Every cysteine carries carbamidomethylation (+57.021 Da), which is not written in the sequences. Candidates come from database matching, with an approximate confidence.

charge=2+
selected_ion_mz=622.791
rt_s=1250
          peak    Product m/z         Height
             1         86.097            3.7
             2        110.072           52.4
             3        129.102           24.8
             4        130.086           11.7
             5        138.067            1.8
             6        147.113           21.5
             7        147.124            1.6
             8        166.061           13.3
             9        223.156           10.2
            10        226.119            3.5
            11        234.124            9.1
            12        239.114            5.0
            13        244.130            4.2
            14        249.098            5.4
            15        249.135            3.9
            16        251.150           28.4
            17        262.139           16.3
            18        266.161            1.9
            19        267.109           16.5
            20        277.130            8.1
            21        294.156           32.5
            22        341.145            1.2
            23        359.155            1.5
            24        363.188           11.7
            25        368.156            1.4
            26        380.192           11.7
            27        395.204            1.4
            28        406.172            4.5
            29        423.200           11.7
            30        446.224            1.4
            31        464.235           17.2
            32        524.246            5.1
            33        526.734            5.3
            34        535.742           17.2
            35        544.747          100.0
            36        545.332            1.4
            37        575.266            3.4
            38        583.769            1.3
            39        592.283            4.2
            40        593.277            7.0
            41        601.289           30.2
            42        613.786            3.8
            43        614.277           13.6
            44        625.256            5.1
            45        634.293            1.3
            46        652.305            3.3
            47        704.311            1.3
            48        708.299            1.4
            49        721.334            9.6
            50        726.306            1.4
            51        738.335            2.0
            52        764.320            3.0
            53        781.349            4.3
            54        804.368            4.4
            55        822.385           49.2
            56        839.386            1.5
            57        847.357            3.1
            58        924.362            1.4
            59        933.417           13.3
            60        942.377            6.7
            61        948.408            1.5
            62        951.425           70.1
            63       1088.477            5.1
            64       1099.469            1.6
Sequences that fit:
#1 (+43.01)-IHETQETTDK: 0.99
Bond coverage: 9 of 9
Organism: Homo sapiens
Residues the ladder does not order: none
Fragment ions: imm L/I = 86.097 | imm H = 110.072 | a1 = 129.102 | y1-NH3 = 130.086 | y1 = 147.113 | internal HE-CO = 239.114 | y2-H2O = 244.130 | internal HE-H2O = 249.098 | y2 = 262.139 | a2 = 266.161 | internal HE = 267.109 | b2 = 294.156 | internal ETQ-H2O = 341.145 | internal ETQ = 359.155 | y3 = 363.188 | internal HET = 368.156 | a3 = 395.204 | b3 = 423.200 | y4-H2O = 446.224 | y4 = 464.235 | b4 = 524.246 | y9-H2O^2 = 535.742 | y9^2 = 544.747 | y5-H2O = 575.266 | y5 = 593.277 | precursor-H2O^2 = 613.786 | precursor-NH3^2 = 614.277 | b5-H2O = 634.293 | b5 = 652.305 | y6-NH3 = 704.311 | y6 = 721.334 | b6-NH3 = 764.320 | b6 = 781.349 | y7-H2O = 804.368 | y7 = 822.385 | y8-H2O = 933.417 | y8 = 951.425 | y9 = 1088.477

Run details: The analysed material came from Homo sapiens. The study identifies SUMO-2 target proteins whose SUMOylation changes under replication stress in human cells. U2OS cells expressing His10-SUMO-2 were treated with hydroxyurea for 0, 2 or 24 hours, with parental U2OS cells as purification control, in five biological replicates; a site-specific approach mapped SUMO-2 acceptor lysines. Protease used: trypsin. Fragmentation type: HCD.